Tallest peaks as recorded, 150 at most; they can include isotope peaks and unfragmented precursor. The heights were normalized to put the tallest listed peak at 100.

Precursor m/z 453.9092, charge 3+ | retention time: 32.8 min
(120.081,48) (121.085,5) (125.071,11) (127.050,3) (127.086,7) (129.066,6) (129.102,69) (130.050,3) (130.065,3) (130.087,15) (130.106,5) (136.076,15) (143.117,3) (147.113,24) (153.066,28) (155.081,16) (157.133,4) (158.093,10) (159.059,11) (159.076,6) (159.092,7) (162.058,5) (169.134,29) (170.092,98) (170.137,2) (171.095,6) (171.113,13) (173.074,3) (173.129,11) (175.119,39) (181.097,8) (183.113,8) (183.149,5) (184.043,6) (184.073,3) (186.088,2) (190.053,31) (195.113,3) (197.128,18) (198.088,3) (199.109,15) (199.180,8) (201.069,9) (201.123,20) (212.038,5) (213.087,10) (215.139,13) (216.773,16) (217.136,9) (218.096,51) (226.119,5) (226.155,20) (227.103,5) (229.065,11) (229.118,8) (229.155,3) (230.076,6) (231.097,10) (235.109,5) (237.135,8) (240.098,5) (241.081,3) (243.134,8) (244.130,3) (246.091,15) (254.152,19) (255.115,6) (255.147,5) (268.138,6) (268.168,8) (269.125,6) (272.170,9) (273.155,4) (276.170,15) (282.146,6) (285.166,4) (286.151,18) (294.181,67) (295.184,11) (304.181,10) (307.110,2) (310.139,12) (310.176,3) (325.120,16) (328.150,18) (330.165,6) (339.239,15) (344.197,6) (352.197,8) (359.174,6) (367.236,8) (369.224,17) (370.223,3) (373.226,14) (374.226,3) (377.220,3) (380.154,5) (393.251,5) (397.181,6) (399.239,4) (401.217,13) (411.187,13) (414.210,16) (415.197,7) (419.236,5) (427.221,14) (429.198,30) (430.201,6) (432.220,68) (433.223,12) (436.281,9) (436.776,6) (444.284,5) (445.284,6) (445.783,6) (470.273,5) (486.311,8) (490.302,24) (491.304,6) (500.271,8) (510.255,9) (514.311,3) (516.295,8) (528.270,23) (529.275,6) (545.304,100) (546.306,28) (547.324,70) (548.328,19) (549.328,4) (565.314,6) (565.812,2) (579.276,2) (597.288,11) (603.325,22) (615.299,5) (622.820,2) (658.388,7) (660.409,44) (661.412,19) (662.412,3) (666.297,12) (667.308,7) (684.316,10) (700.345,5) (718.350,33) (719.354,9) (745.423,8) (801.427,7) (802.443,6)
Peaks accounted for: 175.119 is y1 | 432.220 is y3 | 545.304 is y4 | 273.155 is y4++ | 658.388 is y5 | 745.423 is y6 | 199.109 is b2 | 429.198 is b4 | 528.270 is b5 | 615.299 is b6 | 158.093 is y1-NH3 | 285.166 is y2-H2O | 286.151 is y2-NH3 | 414.210 is y3-H2O | 415.197 is y3-NH3 | 181.097 is b2-H2O | 282.146 is b3-H2O | 411.187 is b4-H2O | 510.255 is b5-H2O | 597.288 is b6-H2O | 684.316 is b7-H2O | 171.113 is a2 | 500.271 is a5 | 310.139 is internal PTE-H2O | 328.150 is internal PTE | 330.165 is internal TEV | 427.221 is internal PTEV | 430.201 is b4 iso1 | 433.223 is y3 iso1 | 529.275 is b5 iso1 | 546.306 is y4 iso1
Candidate: TPTEVSSILEQR
ID confidence: 0.99
Formula: C57H98N16O22
Mass error: +1.2 ppm
Share of listed intensity explained: 27%
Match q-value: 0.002
Specificity: one end was not made by the enzyme

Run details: The study profiles surface-exposed and secreted proteins of allergenic fungal conidia by trypsin shaving, comparing the Aspergillus fumigatus surface proteome across growth temperatures and germination stages, and extends the comparison to Alternaria alternata, Penicillium rubens and Cladosporium herbarum. Conditions of this sample: organism: Alternaria alternata; material: resting conidia. Protease: trypsin. Instrument | Q Exactive.